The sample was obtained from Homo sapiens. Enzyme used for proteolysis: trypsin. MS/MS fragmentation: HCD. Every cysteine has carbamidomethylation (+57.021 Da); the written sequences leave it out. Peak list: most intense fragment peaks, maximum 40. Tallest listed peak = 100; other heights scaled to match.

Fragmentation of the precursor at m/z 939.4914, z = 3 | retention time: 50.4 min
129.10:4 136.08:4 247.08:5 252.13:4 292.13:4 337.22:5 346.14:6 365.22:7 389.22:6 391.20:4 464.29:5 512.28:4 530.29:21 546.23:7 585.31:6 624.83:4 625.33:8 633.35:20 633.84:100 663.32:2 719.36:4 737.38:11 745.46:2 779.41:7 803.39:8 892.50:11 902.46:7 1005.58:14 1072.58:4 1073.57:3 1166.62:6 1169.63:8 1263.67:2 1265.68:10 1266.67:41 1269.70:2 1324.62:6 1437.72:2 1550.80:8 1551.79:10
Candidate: MDVAEPYKVYQLLPPGIVSGQ(deam)PGTQK
ID confidence: fairly confident, 90%
Molecular formula: C128H202N30O39S; Mass error: +2.0 ppm; Backbone bonds with an ion: 10 of 25; Protein: Interferon regulatory factor 9 (IRF9, Q00978); Protein positions: 103-128; Precursor neutral mass: 2815.452 Da
Ion assignments:
| m/z | ion |
|---|---|
| 129.10 | y1-H2O |
| 136.08 | imm(Y) |
| 247.08 | b2 |
| 252.13 | internal PPG |
| 292.13 | internal YQ |
| 346.14 | b3 |
| 365.22 | internal LPPG |
| 389.22 | internal PYK |
| 391.20 | internal VYQ |
| 464.29 | internal PPGIV |
| 512.28 | y5-H2O |
| 530.29 | y5 |
| 546.23 | b5 |
| 585.31 | y12^2 |
| 624.83 | y13-H2O^2 |
| 625.33 | y13-NH3^2 |
| 633.84 | y13^2 |
| 719.36 | b12^2 |
| 779.41 | internal PYKVYQ |
| 803.39 | y8 |
| 902.46 | y9 |
| 1169.63 | y12 |
| 1266.67 | y13 |
| 1324.62 | b11 |
| 1437.72 | b12 |
| 1550.80 | b13 |